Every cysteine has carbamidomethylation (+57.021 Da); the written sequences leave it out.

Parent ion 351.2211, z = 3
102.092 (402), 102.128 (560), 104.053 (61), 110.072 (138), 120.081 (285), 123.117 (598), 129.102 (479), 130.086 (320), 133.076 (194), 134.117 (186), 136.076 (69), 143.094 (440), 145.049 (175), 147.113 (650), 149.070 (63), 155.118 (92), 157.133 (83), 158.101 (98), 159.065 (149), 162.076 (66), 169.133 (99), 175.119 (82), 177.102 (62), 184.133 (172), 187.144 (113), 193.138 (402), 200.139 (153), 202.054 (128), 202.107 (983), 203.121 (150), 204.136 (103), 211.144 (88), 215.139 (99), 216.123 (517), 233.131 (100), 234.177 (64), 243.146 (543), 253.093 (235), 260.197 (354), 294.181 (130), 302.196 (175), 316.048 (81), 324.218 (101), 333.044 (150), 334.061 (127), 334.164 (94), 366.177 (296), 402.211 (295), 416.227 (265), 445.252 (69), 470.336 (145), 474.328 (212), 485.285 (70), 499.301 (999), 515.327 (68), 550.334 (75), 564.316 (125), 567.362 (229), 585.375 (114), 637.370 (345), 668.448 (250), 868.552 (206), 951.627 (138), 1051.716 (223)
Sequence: LDHIVTIIK
Match probability: 90%
Modifications: none
Theoretical neutral mass: 1050.6437 Da
Precursor mass error: -2.1 ppm
Intensity explained: 18%
Cleavages seen: 5 of 8
Measured neutral mass: 1050.641 Da
Ions assigned: 110.072 imm(H), 129.102 y1-H2O, 130.086 y1-NH3, 147.113 y1, 187.144 y3++, 260.197 y2, 366.177 b3, 474.328 y4

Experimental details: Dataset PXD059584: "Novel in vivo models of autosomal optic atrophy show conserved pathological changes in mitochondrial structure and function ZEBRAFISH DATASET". Source species: Danio rerio. Experimental condition: material: larval heads. The digestion used trypsin. Measurements were performed with Q Exactive as the instrument. Where isotope peaks gave a fragment's charge, it was converted to its singly charged m/z.